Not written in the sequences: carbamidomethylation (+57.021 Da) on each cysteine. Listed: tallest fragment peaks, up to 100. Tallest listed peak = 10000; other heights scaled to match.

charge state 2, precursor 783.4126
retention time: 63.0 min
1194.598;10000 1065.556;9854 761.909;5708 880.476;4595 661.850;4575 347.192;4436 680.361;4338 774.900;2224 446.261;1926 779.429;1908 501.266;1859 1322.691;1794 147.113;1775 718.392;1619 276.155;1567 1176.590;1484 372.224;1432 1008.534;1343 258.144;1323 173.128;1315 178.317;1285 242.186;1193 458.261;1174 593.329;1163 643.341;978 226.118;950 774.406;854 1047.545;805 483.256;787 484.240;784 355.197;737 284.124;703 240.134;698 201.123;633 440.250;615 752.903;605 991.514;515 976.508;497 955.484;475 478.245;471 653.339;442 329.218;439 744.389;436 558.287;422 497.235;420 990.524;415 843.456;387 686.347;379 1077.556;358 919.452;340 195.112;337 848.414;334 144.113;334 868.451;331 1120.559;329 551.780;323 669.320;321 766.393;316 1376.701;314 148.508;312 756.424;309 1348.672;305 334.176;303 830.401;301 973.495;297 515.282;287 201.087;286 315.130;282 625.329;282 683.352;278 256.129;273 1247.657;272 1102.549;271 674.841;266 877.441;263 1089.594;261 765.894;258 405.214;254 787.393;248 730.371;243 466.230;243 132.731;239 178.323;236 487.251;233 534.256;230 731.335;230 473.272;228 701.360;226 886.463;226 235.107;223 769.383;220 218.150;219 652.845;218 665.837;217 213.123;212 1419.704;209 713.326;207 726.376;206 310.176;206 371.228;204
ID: [Carbamyl]-SLKEGQTVSFVAEK 90%
PTMs: carbamylation on the N-terminus; Formula: C68H112N18O24; Mass error: +0.6 ppm; Backbone bonds with an ion: 13 of 13; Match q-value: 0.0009; Neutral mass: 1564.811 Da; Residues the ladder does not order: none
Assigned peaks: y1 = 147.11 | TV-CO internal = 173.13 | AE internal = 201.09 | TV internal = 201.12 | b2-H2O = 226.12 | SF internal = 235.11 | LK internal = 242.19 | y2-H2O = 258.14 | y2 = 276.16 | EGQ internal = 315.13 | VSF internal = 334.18 | y3 = 347.19 | b3-NH3 = 355.20 | LKE internal = 371.23 | b3 = 372.22 | SFVA internal = 405.21 | y4 = 446.26 | a4 = 473.27 | b9-H2O 2+ = 478.25 | b4-H2O = 483.26 | b4-NH3 = 484.24 | b9 2+ = 487.25 | b4 = 501.27 | b10-H2O 2+ = 551.78 | b5 = 558.29 | y5 = 593.33 | y12-H2O 2+ = 652.85 | y12-NH3 2+ = 653.34 | y12 2+ = 661.85 | b6-NH3 = 669.32 | y6 = 680.36 | b6 = 686.35 | y13 2+ = 718.39 | b7-H2O = 769.38 | precursor-H2O 2+ = 774.41 | precursor-NH3 2+ = 774.90 | y7 = 779.43 | b7 = 787.39 | b8-H2O = 868.45 | y8 = 880.48 | b8 = 886.46 | b9-H2O = 955.48 | b9 = 973.50 | y9-H2O = 990.52 | y9-NH3 = 991.51 | y9 = 1008.53 | y10-H2O = 1047.55 | y10 = 1065.56 | b10-H2O = 1102.55 | b10 = 1120.56 | y11-H2O = 1176.59 | y11 = 1194.60 | y12 = 1322.69 | b13 = 1419.70

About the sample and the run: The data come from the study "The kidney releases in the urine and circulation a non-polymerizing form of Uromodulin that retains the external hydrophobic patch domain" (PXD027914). Sample details: organism: Homo sapiens; method: Orbitrap Fusion Lumos, trypsin digest, EThcD. The protein sample was treated with trypsin for digestion. Acquired with HCD fragmentation.